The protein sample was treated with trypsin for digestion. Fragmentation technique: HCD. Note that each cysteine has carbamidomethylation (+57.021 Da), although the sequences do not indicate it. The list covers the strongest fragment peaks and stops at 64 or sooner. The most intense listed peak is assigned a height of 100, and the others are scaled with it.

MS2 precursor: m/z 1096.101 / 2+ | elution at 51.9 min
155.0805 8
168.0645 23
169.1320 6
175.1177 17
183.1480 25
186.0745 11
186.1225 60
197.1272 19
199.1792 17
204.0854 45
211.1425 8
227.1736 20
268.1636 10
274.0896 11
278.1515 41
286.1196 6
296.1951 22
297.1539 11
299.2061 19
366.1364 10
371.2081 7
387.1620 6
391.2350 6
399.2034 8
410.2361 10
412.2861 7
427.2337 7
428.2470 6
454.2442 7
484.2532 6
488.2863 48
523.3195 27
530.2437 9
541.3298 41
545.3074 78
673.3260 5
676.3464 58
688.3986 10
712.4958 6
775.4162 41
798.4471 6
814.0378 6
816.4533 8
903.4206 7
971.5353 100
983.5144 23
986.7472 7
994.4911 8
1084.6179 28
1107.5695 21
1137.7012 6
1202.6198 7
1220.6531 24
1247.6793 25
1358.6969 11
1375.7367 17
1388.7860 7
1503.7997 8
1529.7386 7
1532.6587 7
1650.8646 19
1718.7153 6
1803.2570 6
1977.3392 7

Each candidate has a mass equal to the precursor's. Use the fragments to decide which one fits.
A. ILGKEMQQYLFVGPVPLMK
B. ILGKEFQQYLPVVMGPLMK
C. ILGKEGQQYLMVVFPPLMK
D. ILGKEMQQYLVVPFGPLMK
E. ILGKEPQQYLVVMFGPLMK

The answer is B.

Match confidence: secure, 99%
Assignments:
155.0805  int(GP)
169.1320  int(PV-CO)
183.1480  int(LP-CO)
186.1225  int(GK)
197.1272  int(PV)
199.1792  a2
211.1425  int(LP)
227.1736  b2
268.1636  int(GPL)
278.1515  y2
286.1196  int(MGP)
296.1951  int(PVV)
299.2061  int(LGK)
391.2350  y3
399.2034  int(MGPL)
412.2861  b4
427.2337  int(PVVM)
428.2470  int(LGKE)
484.2532  int(PVVMG)
488.2863  y4
523.3195  b5-H2O
541.3298  b5
545.3074  y5
676.3464  y6
688.3986  b6
775.4162  y7
798.4471  b7-H2O
816.4533  b7
971.5353  y9
1084.6179  y10
1107.5695  b9
1220.6531  b10
1247.6793  y11
1375.7367  y12
1503.7997  y13
1650.8646  y14